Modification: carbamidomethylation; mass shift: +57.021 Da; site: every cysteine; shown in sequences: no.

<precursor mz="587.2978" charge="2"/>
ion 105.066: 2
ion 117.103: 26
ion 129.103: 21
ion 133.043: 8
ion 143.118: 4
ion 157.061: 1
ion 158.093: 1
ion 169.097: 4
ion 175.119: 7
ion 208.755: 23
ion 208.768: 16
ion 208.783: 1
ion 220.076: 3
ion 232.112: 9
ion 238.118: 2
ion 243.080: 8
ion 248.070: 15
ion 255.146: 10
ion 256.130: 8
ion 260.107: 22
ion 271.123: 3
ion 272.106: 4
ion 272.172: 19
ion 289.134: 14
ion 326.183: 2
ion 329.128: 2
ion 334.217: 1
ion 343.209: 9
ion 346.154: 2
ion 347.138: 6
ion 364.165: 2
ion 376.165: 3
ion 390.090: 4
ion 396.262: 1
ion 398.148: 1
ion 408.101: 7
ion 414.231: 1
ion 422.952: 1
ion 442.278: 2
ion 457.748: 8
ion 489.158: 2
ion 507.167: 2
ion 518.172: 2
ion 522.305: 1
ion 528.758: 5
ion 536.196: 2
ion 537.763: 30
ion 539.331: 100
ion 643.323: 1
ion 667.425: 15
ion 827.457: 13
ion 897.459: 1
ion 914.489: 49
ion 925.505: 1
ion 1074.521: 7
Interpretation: VCSCKPVAPR, 0.99
Elemental formula: C48H84N16O14S2
Theoretical neutral mass: 1172.5794 Da
Matched intensity: 75%
Bonds covered: 9 of 9
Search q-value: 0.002
Neutral mass: 1172.581 Da
Residues whose order the peaks leave open: none
Peak identities: 133.043: immonium C(cam) | 158.093: y1-NH3 | 169.097: internal AP | 175.119: y1 | 220.076: internal CS-CO | 232.112: a2 | 248.070: internal CS | 255.146: y2-NH3 | 260.107: b2 | 272.172: y2 | 289.134: internal CK | 326.183: y3-NH3 | 329.128: b3-H2O | 334.217: y6^2 | 343.209: y3 | 347.138: b3 | 376.165: internal SCK | 390.090: internal CSC-H2O | 396.262: internal KPVA | 408.101: internal CSC | 414.231: y7^2 | 442.278: y4 | 457.748: y8^2 | 489.158: b4-H2O | 507.167: b4 | 522.305: y5-NH3 | 528.758: y9-H2O^2 | 536.196: internal CSCK | 537.763: y9^2 | 539.331: y5 | 667.425: y6 | 827.457: y7 | 897.459: y8-NH3 | 914.489: y8 | 1074.521: y9

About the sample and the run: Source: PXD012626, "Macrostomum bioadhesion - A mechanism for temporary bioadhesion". Sample from Macrostomum lignano. Sample conditions: strain: DV1; material: tail tissue; extract: deglycosylated. Enzyme: trypsin. Data were collected with HCD fragmentation on Q Exactive.